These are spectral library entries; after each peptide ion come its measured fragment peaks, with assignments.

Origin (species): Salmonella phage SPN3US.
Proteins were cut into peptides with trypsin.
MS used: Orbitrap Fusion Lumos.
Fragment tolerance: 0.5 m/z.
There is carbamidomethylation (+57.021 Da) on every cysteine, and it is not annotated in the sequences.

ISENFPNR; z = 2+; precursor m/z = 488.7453
110.2,36; 120.1,53 [immonium F]
129.2,60; 130.1,28
136.2,20; 147.2,35
169.2,11; 173.2,45 [a2]
175.2,38 [y1]; 183.2,16 [b2-H2O]
185.2,13; 186.2,11
187.2,11; 197.2,58
198.3,23; 199.3,15
201.2,36 [b2]; 204.2,13
212.2,11; 213.1,12
215.2,11; 217.2,17
225.2,16; 226.2,16
227.2,11; 244.2,11
245.2,11; 246.2,11
253.2,15; 277.2,18
312.3,13 [b3-H2O]; 326.3,14
331.2,11; 369.2,20
372.2,13; 373.4,17
374.6,13; 386.3,59 [y3]
389.5,11; 390.3,28
402.4,14; 407.3,10
409.3,11; 439.5,13
456.3,11; 457.3,13
471.2,17; 475.3,11
480.0,47 [prec-H2O++]; 503.3,16
531.3,13; 533.4,24 [y4]
604.3,15; 605.4,17
616.5,15; 630.3,12 [y5-NH3]
647.3,58 [y5]; 688.4,19 [b6]
692.4,10; 748.4,12
752.4,22; 759.4,11 [y6-NH3]
776.4,64 [y6]; 863.4,100 [y7]
How sure: very strong, 99%

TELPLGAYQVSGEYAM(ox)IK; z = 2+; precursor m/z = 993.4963
129.1,15 [y1-H2O]; 136.1,6 [immonium Y]
147.1,9 [y1]; 175.1,16
183.2,28; 203.2,12 [a2]
211.2,13; 231.1,41 [b2]
240.2,5; 244.3,5
260.2,5 [y2]; 268.3,16
272.1,5; 274.2,17
292.2,5; 297.2,7
311.2,11; 315.1,4
339.2,19; 344.2,10 [b3]
368.2,7; 382.3,5
407.3,11 [y3]; 413.3,6 [a4]
441.3,9 [b4]; 474.3,10
478.3,7 [y4]; 484.3,5
502.3,11; 519.3,6
526.3,8 [a5]; 535.3,9
536.3,5; 569.4,6
630.4,11; 641.3,8 [y5]
645.3,5; 664.4,5 [b7-H2O]
673.3,6; 729.4,9
736.8,8; 737.6,5
789.7,10; 821.9,21 [y15++]
822.6,5; 827.4,13 [y7 or b8-H2O]
828.5,6; 850.5,16
878.5,7 [y16++]; 879.7,5
890.5,14; 914.5,29 [y8]
932.6,100; 949.5,9
963.4,5; 964.4,5
975.4,5; 984.5,14 [prec-H2O++]
985.2,8; 1013.5,13 [y9]
1124.5,5 [y10-NH3]; 1141.7,8
1240.6,6; 1432.6,5 [y13]
How sure: very strong, 99%